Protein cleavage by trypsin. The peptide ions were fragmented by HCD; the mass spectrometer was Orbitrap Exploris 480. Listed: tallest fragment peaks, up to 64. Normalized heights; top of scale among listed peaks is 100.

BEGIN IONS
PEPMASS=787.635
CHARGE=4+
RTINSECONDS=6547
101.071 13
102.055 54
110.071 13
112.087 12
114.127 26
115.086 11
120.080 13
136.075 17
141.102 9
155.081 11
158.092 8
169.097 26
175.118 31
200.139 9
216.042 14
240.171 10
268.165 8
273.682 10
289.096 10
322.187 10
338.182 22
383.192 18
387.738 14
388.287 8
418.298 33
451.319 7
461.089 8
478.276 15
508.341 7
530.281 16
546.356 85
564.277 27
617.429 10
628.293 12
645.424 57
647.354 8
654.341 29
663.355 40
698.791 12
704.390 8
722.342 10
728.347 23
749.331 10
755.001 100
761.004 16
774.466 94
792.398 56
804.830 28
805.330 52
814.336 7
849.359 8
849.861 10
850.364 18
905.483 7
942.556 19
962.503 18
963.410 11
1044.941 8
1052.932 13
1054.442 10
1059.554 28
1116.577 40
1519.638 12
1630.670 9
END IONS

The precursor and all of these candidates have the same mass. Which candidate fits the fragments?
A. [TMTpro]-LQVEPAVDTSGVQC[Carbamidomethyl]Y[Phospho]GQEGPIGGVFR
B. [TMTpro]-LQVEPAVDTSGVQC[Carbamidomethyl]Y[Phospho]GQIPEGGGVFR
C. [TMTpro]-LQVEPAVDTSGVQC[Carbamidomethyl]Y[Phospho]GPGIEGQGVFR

[TMTpro]-LQVEPAVDTSGVQC[Carbamidomethyl]Y[Phospho]GPGIEGQGVFR, listed as C. The b and y ion matches total 12 for A, 12 for B and 16 for C.

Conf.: 95%
Peaks accounted for: immonium Q at 101.071; immonium E at 102.055; immonium R-NH3 at 112.087; immonium F at 120.080; immonium Y at 136.075; PA-CO internal at 141.102; GP internal at 155.081; y1-NH3 at 158.092; PA internal at 169.097; y1 at 175.118; immonium Y(ph) at 216.042; PAV internal at 268.165; QC[Carbamidomethyl] internal at 289.096; y2 at 322.187; PAVD internal at 383.192; b1 at 418.298; C[Carbamidomethyl]Y[Phospho]G internal at 461.089; y4 at 478.276; y10^2 at 530.281; b2 at 546.356; a3 at 617.429; b3 at 645.424; y6 at 663.355; b4 at 774.466; y7 at 792.398; y8 at 905.483; b6 at 942.556; y9 at 962.503; y19-H2O^2 at 1044.941; y10 at 1059.554; y11 at 1116.577; y13 at 1519.638; y14-NH3 at 1630.670